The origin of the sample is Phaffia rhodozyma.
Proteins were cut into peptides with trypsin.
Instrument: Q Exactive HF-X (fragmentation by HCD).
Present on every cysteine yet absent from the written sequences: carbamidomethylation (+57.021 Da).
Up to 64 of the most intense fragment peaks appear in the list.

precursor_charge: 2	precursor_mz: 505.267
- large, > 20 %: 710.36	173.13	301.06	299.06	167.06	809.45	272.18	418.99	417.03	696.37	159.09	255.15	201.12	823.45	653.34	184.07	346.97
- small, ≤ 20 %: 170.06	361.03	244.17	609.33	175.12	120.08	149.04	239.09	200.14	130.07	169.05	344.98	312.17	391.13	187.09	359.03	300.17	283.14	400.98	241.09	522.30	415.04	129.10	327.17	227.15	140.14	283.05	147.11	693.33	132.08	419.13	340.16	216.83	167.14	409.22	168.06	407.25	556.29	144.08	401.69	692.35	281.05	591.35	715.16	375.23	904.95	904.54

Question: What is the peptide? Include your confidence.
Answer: WLGPFSFR
Certainty: 99%
Close rivals: none in contention

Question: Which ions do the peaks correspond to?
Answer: y1 +R = 175.12, y3 +SF = 409.22, y4 +F = 556.29, y5 +P = 653.34, y5++ = 327.17, y6 +G = 710.36, y7 +L = 823.45, b2 +WL = 300.17, y6-H2O = 692.35, y6-NH3 = 693.33, a2 = 272.18, F immonium = 120.08, W immonium = 159.09

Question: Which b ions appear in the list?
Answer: b2.